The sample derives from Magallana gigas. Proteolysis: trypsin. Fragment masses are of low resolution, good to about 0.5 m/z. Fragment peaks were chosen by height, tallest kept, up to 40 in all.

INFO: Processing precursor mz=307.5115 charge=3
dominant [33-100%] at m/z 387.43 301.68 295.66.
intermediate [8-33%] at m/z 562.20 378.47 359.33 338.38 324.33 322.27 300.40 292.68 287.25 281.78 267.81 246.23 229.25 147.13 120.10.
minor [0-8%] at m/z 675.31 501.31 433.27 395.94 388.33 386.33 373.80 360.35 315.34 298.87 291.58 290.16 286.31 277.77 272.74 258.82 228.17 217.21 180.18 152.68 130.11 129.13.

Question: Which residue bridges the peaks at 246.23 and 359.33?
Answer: The peaks are 113.10 apart, matching leucine or isoleucine (L/I) with residue mass 113.08.

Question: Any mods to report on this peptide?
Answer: Negative.

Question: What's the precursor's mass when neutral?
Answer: Mass (neutral) 919.513 Da, computed as (m/z − 1.00728) × 3.

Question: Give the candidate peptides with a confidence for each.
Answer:
  FREELVK, almost certain

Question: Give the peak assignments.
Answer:
301.68  parent-H2O³⁺
387.43  y6²⁺
246.23  y2
281.78  b4²⁺
359.33  y3
120.10  immonium F
562.20  b4
229.25  y2-NH3
300.40  y5-H2O²⁺
338.38  b5²⁺
287.25  b2-NH3
147.13  y1
129.13  y1-H2O
228.17  y2-H2O
180.18  y3²⁺
360.35  y3 isotope
217.21  b3²⁺
675.31  b5
152.68  b2²⁺
433.27  b3

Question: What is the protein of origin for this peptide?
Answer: 3-mercaptopyruvate sulfurtransferase (CGI_10013955, K1QM45), residues 156 to 162 (not unique: other genes encoding it, 1).

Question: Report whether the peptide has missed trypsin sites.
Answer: 1, namely after R2.